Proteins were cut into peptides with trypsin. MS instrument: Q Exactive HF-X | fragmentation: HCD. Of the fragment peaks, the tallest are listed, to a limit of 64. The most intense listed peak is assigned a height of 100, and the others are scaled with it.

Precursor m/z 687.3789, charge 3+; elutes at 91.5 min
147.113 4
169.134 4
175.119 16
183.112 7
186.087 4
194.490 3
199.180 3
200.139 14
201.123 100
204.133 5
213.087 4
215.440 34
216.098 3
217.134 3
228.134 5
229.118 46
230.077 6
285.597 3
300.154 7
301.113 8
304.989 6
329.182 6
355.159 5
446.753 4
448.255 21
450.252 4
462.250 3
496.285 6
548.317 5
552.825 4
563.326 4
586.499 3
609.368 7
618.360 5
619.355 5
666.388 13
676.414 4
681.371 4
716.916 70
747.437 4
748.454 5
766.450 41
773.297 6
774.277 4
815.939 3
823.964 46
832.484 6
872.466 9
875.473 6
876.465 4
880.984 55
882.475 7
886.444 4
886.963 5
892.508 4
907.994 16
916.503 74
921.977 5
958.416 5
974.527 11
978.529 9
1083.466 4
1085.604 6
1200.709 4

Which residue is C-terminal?
Residue: arginine (R).

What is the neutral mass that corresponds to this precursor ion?
From (m/z − 1.00728) × 3 we get 2059.115 Da.

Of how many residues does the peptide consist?
Length: 18 residues.

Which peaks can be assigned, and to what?
y_1 = 175.119; y_4 = 548.317; y_7^2 = 446.753; y_8^2 = 496.285; y_9^2 = 552.825; y_10^2 = 609.368; y_11^2 = 666.388; y_12^2 = 716.916; y_13^2 = 766.450; y_14^2 = 823.964; y_15^2 = 880.984; y_16^2 = 916.503; b_2 = 229.118; b_3 = 300.154; b_16^2 = 886.963; y_7-NH3 = 875.473; y_10-NH3 = 1200.709; y_15-NH3^2 = 872.466; y_16-NH3^2 = 907.994; a_2 = 201.123; precursor-H2O^3 = 681.371; int. AN = 186.087; int. NL-CO = 200.139; int. TN = 216.098; int. NL = 228.134; int. ND = 230.077; int. AND = 301.113; int. TNL = 329.182

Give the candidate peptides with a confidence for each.
DLANDVTNLLVSTRPYIR (0.99)

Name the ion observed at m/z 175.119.
m/z 175.119 is y_1: the last residue (R), charge 1+.

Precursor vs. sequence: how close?
Error +4.2 ppm vs. calculated m/z 687.3760.

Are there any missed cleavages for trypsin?
None.

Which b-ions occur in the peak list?
b2, b3 and b16.